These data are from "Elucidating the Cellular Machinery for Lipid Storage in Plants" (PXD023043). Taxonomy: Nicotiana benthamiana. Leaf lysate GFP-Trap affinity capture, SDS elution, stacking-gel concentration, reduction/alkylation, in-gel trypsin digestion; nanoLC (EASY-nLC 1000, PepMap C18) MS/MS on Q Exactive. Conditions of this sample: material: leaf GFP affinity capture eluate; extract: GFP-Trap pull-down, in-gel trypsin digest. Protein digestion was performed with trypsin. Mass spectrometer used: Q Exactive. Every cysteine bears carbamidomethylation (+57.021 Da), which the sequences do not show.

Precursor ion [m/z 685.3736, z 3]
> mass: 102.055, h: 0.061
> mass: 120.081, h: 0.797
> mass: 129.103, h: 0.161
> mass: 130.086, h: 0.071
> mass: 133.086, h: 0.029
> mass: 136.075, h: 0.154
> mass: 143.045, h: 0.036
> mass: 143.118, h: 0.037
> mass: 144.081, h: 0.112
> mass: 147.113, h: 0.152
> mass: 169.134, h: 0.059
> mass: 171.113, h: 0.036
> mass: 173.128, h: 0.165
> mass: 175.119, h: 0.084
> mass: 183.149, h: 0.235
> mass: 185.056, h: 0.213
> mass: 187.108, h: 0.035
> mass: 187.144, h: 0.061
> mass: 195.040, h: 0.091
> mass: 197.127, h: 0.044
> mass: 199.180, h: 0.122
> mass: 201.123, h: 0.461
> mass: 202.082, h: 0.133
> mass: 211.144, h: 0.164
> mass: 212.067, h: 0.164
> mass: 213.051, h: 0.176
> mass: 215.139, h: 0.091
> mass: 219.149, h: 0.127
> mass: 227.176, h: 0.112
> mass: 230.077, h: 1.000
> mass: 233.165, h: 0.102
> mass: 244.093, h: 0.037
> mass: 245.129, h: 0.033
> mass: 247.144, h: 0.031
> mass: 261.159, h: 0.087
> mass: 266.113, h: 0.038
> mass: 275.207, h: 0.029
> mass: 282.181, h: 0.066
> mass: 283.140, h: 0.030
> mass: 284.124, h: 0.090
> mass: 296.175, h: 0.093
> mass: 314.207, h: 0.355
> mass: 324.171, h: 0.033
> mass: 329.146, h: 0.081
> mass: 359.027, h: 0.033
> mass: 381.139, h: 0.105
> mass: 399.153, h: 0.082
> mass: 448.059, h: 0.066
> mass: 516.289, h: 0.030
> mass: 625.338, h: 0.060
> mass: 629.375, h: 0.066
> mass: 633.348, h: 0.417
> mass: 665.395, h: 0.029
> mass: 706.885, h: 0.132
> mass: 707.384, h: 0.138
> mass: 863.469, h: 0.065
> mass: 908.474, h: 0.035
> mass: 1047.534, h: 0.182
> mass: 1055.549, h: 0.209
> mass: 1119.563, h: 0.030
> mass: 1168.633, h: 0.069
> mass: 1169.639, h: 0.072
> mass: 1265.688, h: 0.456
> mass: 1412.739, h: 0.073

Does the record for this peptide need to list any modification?
Modifications to report: none.

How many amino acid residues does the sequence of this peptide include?
Number of residues: 17.

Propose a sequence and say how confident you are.
DNVSLLFPIFENYLNKK - 99%

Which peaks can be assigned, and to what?
  102.06 imm E
  120.08 imm F
  129.10 y1-H2O
  130.09 y1-NH3
  136.08 imm Y
  147.11 y1
  173.13 internal-SL-CO
  183.15 internal-PI-CO
  187.11 internal-VS
  199.18 internal-LL-CO
  201.12 internal-SL
  202.08 a2
  211.14 internal-PI
  212.07 b2-H2O
  213.05 b2-NH3
  227.18 internal-LL
  230.08 b2
  233.17 internal-LF-CO
  244.09 internal-EN
  245.13 internal-FP
  261.16 internal-LF
  275.21 y2
  314.21 internal-SLL
  329.15 b3
  399.15 b4-NH3
  633.35 y10 2+
  665.40 y5
  706.89 y11 2+
  707.38 y11 2+ isotope
  908.47 y7
  1055.55 y8
  1168.63 y9
  1169.64 y9 isotope
  1265.69 y10
  1412.74 y11